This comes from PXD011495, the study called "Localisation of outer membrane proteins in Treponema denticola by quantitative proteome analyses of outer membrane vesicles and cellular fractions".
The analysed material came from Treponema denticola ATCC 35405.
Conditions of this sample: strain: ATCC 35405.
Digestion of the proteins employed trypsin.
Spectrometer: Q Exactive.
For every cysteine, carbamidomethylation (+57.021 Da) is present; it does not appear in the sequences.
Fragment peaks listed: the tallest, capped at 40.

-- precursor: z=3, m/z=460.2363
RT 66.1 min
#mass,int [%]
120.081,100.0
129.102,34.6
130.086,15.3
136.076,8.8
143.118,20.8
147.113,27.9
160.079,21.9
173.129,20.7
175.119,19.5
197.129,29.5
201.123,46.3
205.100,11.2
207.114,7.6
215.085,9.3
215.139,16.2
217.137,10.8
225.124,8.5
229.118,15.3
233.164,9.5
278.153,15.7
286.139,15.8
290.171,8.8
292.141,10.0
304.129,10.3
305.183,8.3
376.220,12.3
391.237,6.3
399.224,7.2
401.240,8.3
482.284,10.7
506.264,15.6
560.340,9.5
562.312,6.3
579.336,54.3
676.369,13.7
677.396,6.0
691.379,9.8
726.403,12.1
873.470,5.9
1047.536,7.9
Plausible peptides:
#1 MTVSSFFPGHIR (99%)
Precursor error: +0.5 ppm | Share of listed intensity explained: 37% | Bond coverage: 6 of 11 | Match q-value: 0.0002 | From protein: Uncharacterized protein (TDE_0474, Q73QG9) | Residues: 1-12 | Neutral mass: 1377.687 Da
Ion assignments:
y1 175.119
y4 482.284
y5 579.336
y5++ 290.171
y6 726.403
y7 873.470
y9 1047.536
y5-NH3 562.312
b2-H2O 215.085
a2 205.100
int(PGH) 292.141
imm(F) 120.081